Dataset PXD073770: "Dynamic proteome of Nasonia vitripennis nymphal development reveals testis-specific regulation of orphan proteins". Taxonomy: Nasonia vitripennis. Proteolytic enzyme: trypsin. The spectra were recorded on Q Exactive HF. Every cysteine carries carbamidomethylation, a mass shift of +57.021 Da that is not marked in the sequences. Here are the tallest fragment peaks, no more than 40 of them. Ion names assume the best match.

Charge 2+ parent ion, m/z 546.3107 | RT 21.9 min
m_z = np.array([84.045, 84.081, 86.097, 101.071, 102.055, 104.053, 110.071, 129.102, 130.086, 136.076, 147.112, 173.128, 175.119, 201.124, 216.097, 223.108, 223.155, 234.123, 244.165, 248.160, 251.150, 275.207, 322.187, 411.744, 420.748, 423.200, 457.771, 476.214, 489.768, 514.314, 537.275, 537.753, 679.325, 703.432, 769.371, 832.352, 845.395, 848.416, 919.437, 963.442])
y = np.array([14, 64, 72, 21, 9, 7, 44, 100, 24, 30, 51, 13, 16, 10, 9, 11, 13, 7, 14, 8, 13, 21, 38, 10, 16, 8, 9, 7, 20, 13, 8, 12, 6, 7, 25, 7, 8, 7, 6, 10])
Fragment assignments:
mz,ion
84.045,Q-NH3 immonium
84.081,K-NH3 immonium
86.097,L/I immonium
101.071,Q immonium
104.053,M immonium
129.102,y1-H2O
130.086,y1-NH3
147.112,y1
173.128,a2
201.124,b2
275.207,y2
457.771,y8-CH4SO++
476.214,b4
489.768,y8++
ID: LSQM(+15.99)ILDKK (very high)
Modified residues: oxidation on M4
Chemical formula: C47H86N12O15S
Mass error: +1.1 ppm
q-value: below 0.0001
Source protein: PCI domain-containing protein (A0A7M6UV03)
Precursor neutral mass: 1090.607 Da
Order not shown by the fragments: Q3-M4, I5-D7